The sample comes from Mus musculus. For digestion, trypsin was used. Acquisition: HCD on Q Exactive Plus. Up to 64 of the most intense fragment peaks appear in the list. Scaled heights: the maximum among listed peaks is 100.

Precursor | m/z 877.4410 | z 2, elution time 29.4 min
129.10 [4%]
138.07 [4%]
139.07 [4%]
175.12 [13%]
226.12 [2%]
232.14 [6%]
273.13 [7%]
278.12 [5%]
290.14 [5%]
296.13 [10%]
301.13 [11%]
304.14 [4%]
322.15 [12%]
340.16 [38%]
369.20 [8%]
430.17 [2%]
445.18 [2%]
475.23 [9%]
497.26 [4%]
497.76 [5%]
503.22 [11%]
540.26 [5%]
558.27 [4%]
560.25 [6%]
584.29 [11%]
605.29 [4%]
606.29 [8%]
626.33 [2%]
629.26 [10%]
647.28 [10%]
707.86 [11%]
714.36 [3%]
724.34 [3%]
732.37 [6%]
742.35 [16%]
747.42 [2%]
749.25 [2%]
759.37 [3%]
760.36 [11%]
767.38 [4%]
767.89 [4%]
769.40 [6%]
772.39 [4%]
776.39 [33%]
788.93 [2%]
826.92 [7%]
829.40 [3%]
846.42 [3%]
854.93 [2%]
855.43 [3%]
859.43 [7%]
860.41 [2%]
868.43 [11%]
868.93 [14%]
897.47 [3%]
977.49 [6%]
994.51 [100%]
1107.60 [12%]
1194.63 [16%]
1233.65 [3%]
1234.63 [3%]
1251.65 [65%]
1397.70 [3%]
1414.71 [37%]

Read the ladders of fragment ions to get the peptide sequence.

Precursor: m/z 877.4410; charge: 2+; neutral mass: 1752.867 Da.

Beginning at water plus a proton (19.018), read the y ions from the C-terminus:
y1 175.12: +156.10 = R
y2 232.14: +57.02 = G
y3 369.20: +137.06 = H
y4 497.26: +128.06 = Q
y5 584.29: +87.03 = S
y6 769.40: +185.11 = K(+57.02)
y7 897.47: +128.07 = Q
y8 994.51: +97.04 = P
y9 1107.60: +113.09 = L/I
y10 1194.63: +87.03 = S
y11 1251.65: +57.02 = G
y12 1414.71: +163.06 = Y
Gap from the last y ion to MH+: 339.16 = a gap, left open

b fragments, read from the N-terminus, starting with one proton (1.007):
b 340.16: +339.15 = a gap, left open
b 503.22: +163.06 = Y
b 560.25: +57.03 = G
b 647.28: +87.03 = S
b 760.36: +113.08 = L/I

Putting the steps together: (339.15 Da)YGSLPQK[+57.0215]SQHGR. This is not a full sequence. Any L could be I.

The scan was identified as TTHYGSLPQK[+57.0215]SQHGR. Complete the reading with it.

TTH accounts for the 339.15 gap (calc. 339.154).
Total: 1752.866 Da calculated, 1752.867 Da from the precursor.

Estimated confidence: 0.90
Peak labels: y1 = 175.12, int. PQ = 226.12, y2 = 232.14, int. HY-CO = 273.13, int. HY = 301.13, b3-H2O = 322.15, b3 = 340.16, y3 = 369.20, int. HYGS = 445.18, a4 = 475.23, y4 = 497.26, y8²⁺ = 497.76, b4 = 503.22, b5 = 560.25, y5 = 584.29, y11²⁺ = 626.33, b6-H2O = 629.26, b6 = 647.28, y12²⁺ = 707.86, a7 = 732.37, b7-H2O = 742.35, b7 = 760.36, y13-H2O²⁺ = 767.38, y13-H2O²⁺ 13C = 767.89, y6 = 769.40, y13²⁺ = 776.39, y14²⁺ = 826.92, parent-H2O²⁺ = 868.43, parent-NH3²⁺ = 868.93, y7 = 897.47, y8-NH3 = 977.49, y8 = 994.51, y9 = 1107.60, y10 = 1194.63, y11-H2O = 1233.65, y11-NH3 = 1234.63, y11 = 1251.65, y12 = 1414.71